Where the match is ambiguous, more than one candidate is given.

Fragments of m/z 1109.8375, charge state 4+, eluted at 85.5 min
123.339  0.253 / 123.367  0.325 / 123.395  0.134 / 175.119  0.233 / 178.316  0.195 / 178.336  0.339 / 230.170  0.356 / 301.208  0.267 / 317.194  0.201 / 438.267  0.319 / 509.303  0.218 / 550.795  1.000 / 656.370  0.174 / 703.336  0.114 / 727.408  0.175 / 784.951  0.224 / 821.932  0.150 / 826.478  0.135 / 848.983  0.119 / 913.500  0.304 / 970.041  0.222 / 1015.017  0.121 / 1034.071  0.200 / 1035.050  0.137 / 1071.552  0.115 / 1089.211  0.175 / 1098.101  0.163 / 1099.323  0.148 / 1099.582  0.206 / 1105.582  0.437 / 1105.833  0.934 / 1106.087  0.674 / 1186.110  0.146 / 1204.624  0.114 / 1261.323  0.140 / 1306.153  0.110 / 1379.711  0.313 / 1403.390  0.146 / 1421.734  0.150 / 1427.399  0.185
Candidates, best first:
#1 (+229.16)-AHAFAVQQK(+229.16)EQELQQTLQQEQSVLDQLRGEAEAAR | confident
Theoretical neutral mass: 4435.3250 Da
Precursor error: -0.9 ppm
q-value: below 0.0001
Protein: Plectin (PLEC, Q15149)
Position in protein: 2190-2224
Taxon: Homo sapiens
Fragment annotation: 175.119 -> y1, 230.170 -> tag ion, 301.208 -> b1, 317.194 -> y3, 438.267 -> b2, 509.303 -> b3, 550.795 -> y10++, 656.370 -> b4, 703.336 -> y7, 727.408 -> b5, 784.951 -> b10++, 821.932 -> y15++, 826.478 -> b6, 848.983 -> b11++, 913.500 -> b12++, 970.041 -> b13++, 1034.071 -> b14++, 1098.101 -> b15++, 1105.582 -> precursor-NH3++++, 1105.833 -> precursor-NH3++++ iso1, 1106.087 -> precursor-NH3++++ iso2

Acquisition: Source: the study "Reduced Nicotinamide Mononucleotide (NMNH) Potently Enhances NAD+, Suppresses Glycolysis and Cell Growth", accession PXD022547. Species of origin: Homo sapiens. Sample details: material: cultured cells. The digest was prepared with trypsin. MS2 spectra: HCD, acquired on Orbitrap Fusion Lumos.